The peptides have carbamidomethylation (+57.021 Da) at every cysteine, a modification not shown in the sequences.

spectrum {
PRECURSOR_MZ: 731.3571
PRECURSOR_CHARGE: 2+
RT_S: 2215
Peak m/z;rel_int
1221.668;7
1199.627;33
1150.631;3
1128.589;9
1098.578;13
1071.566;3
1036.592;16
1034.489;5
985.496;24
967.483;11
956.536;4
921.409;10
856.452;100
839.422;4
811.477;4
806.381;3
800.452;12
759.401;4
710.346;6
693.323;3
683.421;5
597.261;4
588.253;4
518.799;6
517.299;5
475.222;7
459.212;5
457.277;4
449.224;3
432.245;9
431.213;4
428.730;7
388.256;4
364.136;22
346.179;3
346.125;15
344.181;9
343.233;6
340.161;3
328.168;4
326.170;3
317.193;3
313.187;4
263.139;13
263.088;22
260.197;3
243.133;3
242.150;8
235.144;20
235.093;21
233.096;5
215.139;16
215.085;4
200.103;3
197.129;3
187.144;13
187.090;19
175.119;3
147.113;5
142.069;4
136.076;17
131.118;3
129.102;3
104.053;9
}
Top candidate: MMTLEPNQEQLK, probability 99%
Calculated monoisotopic mass: 1460.7003 Da
Bond coverage: 9 of 11
Organism: Synechocystis sp.
Fragment matches:
ion	m/z
y7	856.452
y10	1199.627
y8	985.496
b3	364.136
b2	263.088
a2	235.093
int TL	215.139
b3-H2O	346.125
int TL-CO	187.144
y9	1098.578
y8-H2O	967.483
M immonium	104.053
int TLE	344.181
y7^2+	428.730
int MTLE	475.222
int PNQEQL	710.346
b4-H2O	459.212
y1	147.113
y4	517.299
int MT	233.096
int PNQEQ	597.261
b5-H2O	588.253
int MTL-H2O	328.168
y7-NH3	839.422
y6	759.401
y3	388.256
int MT-H2O	215.085
int MTL	346.179
int PNQ	340.161
int TL-H2O	197.129
y2	260.197
y1-H2O	129.102
int LE	243.133
int TLE-H2O	326.170
Further peaks fit a co-eluting peptide: LQANPQQGIQLPR, charge 2, m/z 731.91; its peaks: y1 175.119, b2 242.150, b3 313.187, y6 683.421, y7 811.477, y9 1036.592, y10 1150.631, y11 1221.668

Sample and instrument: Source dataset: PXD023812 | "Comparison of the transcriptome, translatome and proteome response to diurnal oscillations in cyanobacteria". The sample was prepared from Synechocystis sp. PCC 6803 substr. GT-I. Proteins were digested with trypsin. The fragmentation method was HCD, and the measurements were made on Q Exactive HF.